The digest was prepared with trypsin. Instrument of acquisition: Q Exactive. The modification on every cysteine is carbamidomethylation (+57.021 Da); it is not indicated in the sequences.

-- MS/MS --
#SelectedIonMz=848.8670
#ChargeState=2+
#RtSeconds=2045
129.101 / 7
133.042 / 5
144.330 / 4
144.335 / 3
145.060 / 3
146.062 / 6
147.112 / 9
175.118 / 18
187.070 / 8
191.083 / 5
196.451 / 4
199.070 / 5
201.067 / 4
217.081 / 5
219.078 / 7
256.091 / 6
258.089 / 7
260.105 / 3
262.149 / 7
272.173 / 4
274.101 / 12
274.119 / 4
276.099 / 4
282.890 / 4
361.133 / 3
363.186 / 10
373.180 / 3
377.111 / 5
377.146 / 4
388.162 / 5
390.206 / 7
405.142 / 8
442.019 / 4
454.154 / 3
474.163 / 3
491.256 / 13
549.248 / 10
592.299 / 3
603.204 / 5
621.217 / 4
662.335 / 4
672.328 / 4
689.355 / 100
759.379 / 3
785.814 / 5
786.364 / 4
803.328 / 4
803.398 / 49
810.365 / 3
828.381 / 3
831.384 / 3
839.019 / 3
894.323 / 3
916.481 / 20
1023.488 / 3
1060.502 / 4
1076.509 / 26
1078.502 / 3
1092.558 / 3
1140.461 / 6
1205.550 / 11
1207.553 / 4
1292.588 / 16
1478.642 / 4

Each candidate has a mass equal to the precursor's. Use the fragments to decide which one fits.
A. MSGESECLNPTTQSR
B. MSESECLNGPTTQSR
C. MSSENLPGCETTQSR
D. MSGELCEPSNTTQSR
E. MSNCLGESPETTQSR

Answer: A
Tally of matched b and y ions: 17 for A, 8 for B, 7 for C, 10 for D and 7 for E.

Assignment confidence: near certain, 99%
What each peak is:
ion	m/z
immonium C(cam)	133.042
internal SG	145.060
y1	175.118
internal GE	187.070
a2	191.083
internal ES-H2O	199.070
b2-H2O	201.067
internal ES	217.081
b2	219.078
internal SGE-H2O	256.091
b3-H2O	258.089
y2	262.149
internal SGE	274.101
internal CL	274.119
b3	276.099
internal SGES	361.133
y3-NH3	373.180
internal SEC	377.111
a4	377.146
internal CLN	388.162
y3	390.206
b4	405.142
b5-H2O	474.163
y4	491.256
y5	592.299
b6-H2O	603.204
b6	621.217
y6-NH3	672.328
y6	689.355
y7-NH3	786.364
y7	803.398
b8	894.323
y8	916.481
y9	1076.509
y10	1205.550
y11	1292.588
y13	1478.642